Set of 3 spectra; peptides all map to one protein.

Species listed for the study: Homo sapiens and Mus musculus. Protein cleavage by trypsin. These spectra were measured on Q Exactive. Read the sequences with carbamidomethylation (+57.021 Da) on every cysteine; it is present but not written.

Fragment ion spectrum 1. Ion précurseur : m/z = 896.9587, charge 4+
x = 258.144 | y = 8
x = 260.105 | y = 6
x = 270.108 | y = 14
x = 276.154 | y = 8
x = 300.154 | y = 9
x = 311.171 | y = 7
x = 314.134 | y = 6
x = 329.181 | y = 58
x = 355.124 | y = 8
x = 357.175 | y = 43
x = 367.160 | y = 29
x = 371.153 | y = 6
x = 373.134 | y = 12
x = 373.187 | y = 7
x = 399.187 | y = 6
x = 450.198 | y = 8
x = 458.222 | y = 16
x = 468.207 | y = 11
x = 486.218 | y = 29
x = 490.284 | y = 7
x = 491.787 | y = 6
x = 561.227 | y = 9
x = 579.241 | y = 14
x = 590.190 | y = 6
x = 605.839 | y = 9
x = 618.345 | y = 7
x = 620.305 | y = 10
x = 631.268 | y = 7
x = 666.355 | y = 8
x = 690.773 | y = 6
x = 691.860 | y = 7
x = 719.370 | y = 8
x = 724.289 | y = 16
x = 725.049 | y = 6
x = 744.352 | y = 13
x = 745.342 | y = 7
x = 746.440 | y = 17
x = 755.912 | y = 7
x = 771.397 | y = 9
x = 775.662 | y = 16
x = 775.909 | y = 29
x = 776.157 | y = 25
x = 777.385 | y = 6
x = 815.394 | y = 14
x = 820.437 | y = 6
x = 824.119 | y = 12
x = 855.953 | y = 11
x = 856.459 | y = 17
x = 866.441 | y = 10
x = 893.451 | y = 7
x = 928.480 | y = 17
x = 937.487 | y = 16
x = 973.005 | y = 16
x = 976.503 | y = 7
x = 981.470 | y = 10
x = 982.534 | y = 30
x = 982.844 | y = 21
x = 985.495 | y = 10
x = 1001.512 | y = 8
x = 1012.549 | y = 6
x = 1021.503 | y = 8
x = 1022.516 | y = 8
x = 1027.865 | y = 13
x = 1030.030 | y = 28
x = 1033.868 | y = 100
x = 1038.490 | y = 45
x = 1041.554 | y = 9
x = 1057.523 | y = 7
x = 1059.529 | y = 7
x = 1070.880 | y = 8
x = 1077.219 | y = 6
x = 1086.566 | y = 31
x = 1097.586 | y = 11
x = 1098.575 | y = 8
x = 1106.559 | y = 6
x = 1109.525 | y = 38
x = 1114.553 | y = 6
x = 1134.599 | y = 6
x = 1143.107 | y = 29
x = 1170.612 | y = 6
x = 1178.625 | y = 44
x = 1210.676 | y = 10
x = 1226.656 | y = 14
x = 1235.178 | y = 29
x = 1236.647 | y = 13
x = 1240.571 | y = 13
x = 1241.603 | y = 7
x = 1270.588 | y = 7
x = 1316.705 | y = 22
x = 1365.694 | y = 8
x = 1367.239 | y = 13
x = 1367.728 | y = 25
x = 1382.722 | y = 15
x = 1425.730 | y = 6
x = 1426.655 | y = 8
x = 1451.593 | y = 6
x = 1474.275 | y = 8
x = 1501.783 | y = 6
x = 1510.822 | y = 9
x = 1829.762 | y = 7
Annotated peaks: 258.14 (y2-H2O), 270.11 (internal GPD), 276.15 (y2), 300.15 (internal GIE), 314.13 (internal PDT), 329.18 (a4), 357.18 (b4), 367.16 (internal PGPD), 371.15 (internal GPDT), 458.22 (a5), 468.21 (b5-H2O), 486.22 (b5), 490.28 (y4), 491.79 (y8++), 605.84 (y10++), 618.35 (y5), 631.27 (internal PGPDTY), 691.86 (y12++), 746.44 (y6), 755.91 (y13++), 820.44 (y14++), 855.95 (y15++), 856.46 (y15++ isotope), 928.48 (y16-H2O++), 937.49 (y16++), 973.01 (y17++), 1001.51 (y27+++), 1021.50 (y18-NH3++), 1030.03 (y18++), 1033.87 (y28+++), 1086.57 (y19++), 1097.59 (y9), 1134.60 (y20-NH3++), 1143.11 (y20++), 1178.63 (y21++), 1210.68 (y10), 1226.66 (y22-NH3++), 1235.18 (y22++), 1316.71 (y23++), 1365.69 (y12-NH3), 1367.24 (y24++), 1382.72 (y12), 1501.78 (y27++), 1510.82 (y13)
Candidate peptides:
1) DAGIEPGPDTYLALLNAYAEKGDIDHVKQTLEK | high, 99%

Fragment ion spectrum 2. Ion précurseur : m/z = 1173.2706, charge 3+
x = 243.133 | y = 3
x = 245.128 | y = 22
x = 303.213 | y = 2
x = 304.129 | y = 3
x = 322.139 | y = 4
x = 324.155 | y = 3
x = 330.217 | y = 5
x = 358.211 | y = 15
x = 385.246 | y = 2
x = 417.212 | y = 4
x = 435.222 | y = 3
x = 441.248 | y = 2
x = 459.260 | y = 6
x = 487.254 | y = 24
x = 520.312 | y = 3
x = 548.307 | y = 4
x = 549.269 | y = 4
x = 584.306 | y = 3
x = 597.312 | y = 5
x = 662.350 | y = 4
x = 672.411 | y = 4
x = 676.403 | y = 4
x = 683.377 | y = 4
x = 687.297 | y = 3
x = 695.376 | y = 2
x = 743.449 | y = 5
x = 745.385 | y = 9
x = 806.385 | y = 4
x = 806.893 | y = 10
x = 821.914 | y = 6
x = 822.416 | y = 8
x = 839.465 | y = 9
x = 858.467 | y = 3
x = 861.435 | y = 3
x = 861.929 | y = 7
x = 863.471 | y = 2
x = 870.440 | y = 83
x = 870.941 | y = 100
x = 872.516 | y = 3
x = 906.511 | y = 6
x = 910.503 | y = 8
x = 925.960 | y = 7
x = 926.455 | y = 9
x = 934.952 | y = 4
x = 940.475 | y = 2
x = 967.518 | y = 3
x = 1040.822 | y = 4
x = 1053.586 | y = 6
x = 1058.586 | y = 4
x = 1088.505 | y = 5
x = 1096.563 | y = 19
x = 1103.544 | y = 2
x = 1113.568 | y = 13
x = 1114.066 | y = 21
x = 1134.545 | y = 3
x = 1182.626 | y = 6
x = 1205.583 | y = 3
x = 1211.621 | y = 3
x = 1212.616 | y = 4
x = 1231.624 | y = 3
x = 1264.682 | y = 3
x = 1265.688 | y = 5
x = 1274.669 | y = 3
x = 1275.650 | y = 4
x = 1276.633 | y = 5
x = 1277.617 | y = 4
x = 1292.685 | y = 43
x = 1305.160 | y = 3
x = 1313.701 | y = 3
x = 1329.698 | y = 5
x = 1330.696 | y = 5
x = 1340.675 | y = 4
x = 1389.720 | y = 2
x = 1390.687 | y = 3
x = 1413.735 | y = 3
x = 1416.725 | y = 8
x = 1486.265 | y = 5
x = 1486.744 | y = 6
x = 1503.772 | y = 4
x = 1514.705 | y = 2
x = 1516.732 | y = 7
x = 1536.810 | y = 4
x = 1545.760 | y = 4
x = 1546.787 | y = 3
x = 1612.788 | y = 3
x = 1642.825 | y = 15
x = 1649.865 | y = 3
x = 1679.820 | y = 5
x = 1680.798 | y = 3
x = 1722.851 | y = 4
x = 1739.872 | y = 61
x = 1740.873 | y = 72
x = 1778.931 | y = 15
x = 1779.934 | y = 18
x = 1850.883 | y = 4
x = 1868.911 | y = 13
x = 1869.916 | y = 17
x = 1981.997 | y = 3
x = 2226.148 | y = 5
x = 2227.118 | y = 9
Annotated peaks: 243.13 (internal IE), 245.13 (internal PF), 303.21 (y2), 304.13 (b3-H2O), 322.14 (b3), 324.16 (internal EPP), 358.21 (internal PFI), 385.25 (internal ASLL), 417.21 (b4-H2O), 435.22 (b4), 441.25 (internal PVPF), 487.25 (internal PFIE), 520.31 (a5), 548.31 (b5), 584.31 (internal PFIEP), 597.31 (b11++), 672.41 (y5), 676.40 (b6), 683.38 (internal PVPFIE), 687.30 (internal PPESFE), 695.38 (b13++), 743.45 (y6), 821.91 (y13++), 822.42 (y13++ isotope), 839.47 (b7), 861.44 (y14-H2O++), 861.93 (y14-NH3++), 870.44 (y14++), 870.94 (y14++ isotope), 906.51 (y7), 910.50 (b8), 925.96 (y15-H2O++), 926.46 (y15-NH3++), 934.95 (y15++), 967.52 (b9), 1053.59 (y8), 1096.56 (b10), 1113.57 (y18++), 1114.07 (y18++ isotope), 1182.63 (y9), 1211.62 (y20++), 1264.68 (a12), 1274.67 (b12-H2O), 1275.65 (b12-NH3), 1292.69 (b12), 1329.70 (y10), 1330.70 (y10 isotope), 1416.73 (y11), 1536.81 (b14), 1545.76 (y12), 1642.83 (y13), 1722.85 (y14-NH3), 1739.87 (y14), 1740.87 (y14 isotope), 1778.93 (b16), 1779.93 (b16 isotope), 1850.88 (y15-H2O), 1868.91 (y15), 1869.92 (y15 isotope), 1982.00 (y16)
Candidate peptides:
1) YASLLKYAGEPVPFIEPPESFEFYAQQLRK | high, 99%

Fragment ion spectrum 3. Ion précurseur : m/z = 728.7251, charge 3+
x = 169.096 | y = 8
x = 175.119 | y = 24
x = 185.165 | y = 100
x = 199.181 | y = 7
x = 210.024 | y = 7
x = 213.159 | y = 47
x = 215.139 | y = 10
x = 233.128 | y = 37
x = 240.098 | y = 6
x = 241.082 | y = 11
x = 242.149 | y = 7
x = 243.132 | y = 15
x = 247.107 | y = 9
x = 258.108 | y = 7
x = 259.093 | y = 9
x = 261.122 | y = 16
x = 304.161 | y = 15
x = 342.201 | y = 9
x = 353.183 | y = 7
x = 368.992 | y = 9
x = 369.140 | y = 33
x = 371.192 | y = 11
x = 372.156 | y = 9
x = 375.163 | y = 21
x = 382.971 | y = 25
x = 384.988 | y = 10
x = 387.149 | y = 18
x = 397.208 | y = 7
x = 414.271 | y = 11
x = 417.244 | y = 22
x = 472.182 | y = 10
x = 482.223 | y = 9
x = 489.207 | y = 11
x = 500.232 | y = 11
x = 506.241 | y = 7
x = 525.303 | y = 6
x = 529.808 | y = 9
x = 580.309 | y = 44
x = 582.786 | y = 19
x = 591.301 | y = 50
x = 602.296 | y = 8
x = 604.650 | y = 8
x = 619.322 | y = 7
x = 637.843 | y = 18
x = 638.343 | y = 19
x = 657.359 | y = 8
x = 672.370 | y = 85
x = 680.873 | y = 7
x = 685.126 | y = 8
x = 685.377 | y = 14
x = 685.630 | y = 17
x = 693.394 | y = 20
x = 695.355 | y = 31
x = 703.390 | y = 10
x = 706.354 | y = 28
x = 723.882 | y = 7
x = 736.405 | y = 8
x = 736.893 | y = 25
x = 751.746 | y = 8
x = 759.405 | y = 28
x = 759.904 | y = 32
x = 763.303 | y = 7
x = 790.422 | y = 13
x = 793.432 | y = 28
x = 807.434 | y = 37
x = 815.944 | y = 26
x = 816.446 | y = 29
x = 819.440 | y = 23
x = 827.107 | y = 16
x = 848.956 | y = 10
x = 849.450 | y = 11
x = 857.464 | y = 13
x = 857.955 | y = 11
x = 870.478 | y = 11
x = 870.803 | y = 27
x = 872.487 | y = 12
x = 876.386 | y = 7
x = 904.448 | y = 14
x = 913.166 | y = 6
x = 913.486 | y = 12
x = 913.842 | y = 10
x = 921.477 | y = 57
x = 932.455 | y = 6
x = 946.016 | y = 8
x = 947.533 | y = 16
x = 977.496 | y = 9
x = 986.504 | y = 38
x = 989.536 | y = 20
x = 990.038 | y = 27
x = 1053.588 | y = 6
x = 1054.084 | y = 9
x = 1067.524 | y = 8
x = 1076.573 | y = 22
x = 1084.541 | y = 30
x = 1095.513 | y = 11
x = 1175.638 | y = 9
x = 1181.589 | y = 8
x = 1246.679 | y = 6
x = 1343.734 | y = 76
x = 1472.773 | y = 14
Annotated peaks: 175.12 (y1), 185.17 (a2), 213.16 (b2), 304.16 (y2), 342.20 (b3), 353.18 (internal EQL-H2O), 369.14 (internal EEQ-H2O), 371.19 (internal EQL), 387.15 (internal EEQ), 397.21 (internal EPAV), 489.21 (y4-NH3), 500.23 (internal IEEQ), 506.24 (y4), 525.30 (internal PAVEK), 602.30 (y5-NH3), 619.32 (y5), 672.37 (y12++), 695.36 (b6-NH3), 706.35 (y6), 736.89 (y13++), 793.43 (y14++), 819.44 (y7), 848.96 (y15-NH3++), 849.45 (y15-NH3++ isotope), 857.46 (y15++), 947.53 (y8), 977.50 (y17-H2O++), 986.50 (y17++), 1076.57 (y9), 1175.64 (y10), 1246.68 (y11), 1343.73 (y12), 1472.77 (y13)
Candidate peptides:
1) VIEEQLEPAVEKISIMAER | high, 99%

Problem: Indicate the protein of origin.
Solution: Leucine-rich PPR motif-containing protein, mitochondrial (LRPPRC, P42704, Homo sapiens).

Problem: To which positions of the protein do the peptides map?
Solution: DAGIEPGPDTYLALLNAYAEKGDIDHVKQTLEK (260-292), VIEEQLEPAVEKISIMAER (1225-1243), YASLLKYAGEPVPFIEPPESFEFYAQQLRK (1359-1388).

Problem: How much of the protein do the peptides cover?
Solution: Sequence coverage is 6% (82 of 1394 residues).